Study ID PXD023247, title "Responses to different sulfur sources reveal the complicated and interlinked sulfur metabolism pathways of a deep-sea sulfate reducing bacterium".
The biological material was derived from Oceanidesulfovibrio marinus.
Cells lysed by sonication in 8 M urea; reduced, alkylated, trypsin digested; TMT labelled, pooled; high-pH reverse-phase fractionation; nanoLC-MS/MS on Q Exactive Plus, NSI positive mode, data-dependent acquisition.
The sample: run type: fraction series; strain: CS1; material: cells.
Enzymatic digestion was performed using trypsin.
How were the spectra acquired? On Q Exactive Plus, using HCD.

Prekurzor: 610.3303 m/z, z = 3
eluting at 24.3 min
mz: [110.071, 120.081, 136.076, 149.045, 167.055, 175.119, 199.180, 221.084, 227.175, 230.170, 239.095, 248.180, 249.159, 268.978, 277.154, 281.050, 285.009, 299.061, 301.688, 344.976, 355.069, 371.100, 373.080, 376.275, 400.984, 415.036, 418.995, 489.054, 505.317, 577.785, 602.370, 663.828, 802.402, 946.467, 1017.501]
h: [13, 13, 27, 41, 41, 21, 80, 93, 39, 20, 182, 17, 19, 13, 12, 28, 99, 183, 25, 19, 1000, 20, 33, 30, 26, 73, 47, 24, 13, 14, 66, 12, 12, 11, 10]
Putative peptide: ILYIATHANDDPEK[TMT6plex]
Probability: 0.90
Runners-up: none in contention
Formula: C79[13C]4H130N19[15N]O26; Monoisotopic mass: 1827.9570 Da; Precursor error: +6.6 ppm; Intensity explained: 15%; Bond coverage: 8 of 13; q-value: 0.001; Residues the ladder does not order: Y3-I4, A5-T6, N9-D11
Ion assignments: 110.071 (imm H), 136.076 (imm Y), 199.180 (a2), 227.175 (b2), 230.170 (tag ion), 301.688 (y3++), 376.275 (y1), 505.317 (y2), 577.785 (y8++), 602.370 (y3), 663.828 (y10++), 946.467 (y6), 1017.501 (y7)